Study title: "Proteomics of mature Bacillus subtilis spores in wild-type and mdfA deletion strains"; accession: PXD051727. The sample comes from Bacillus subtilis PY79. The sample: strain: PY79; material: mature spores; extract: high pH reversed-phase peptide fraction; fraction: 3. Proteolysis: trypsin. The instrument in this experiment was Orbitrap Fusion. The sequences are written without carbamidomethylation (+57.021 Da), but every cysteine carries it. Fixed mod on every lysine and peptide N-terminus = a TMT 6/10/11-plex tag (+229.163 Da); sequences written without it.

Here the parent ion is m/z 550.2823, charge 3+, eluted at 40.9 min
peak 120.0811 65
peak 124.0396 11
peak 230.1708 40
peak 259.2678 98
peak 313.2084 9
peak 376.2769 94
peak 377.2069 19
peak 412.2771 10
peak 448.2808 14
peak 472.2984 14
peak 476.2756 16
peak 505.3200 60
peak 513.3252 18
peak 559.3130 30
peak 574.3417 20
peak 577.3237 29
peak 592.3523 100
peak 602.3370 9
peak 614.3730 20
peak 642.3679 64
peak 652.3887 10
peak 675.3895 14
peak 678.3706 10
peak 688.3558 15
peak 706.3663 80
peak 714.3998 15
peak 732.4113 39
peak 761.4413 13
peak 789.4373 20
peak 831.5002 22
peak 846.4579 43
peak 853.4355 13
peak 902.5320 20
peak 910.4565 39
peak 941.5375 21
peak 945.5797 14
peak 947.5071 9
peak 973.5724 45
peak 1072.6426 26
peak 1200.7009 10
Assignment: M[+15.9949]VTEFGM[+15.9949]SEK, probability 0.99
PTMs: oxidation on M1 and oxidation on M7; Elemental formula: C65[13C]8H119N13[15N]2O23S2; Precursor error: -0.2 ppm; Backbone bonds with an ion: 9 of 9; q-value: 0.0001; Protein: ATP-dependent zinc metalloprotease FtsH (ftsH, P37476); Protein's organism: Bacillus subtilis; Precursor neutral mass: 1647.825 Da
Explained peaks: y3 = 592.3523, y1 = 376.2769, b4 = 706.3663, imm. F = 120.0811, b4-CH4SO = 642.3679, y2 = 505.3200, b6-CH4SO = 846.4579, tag ion = 230.1708, b6 = 910.4565, y5-CH4SO = 732.4113, b3-H2O = 559.3130, b3 = 577.3237, y3-H2O = 574.3417, b5-CH4SO = 789.4373, b1 = 377.2069, b3-CH4SO = 513.3252, b2 = 476.2756, b4-H2O = 688.3558, y4-CH4SO = 675.3895, a2 = 448.2808, b5 = 853.4355, b2-CH4SO = 412.2771, a4 = 678.3706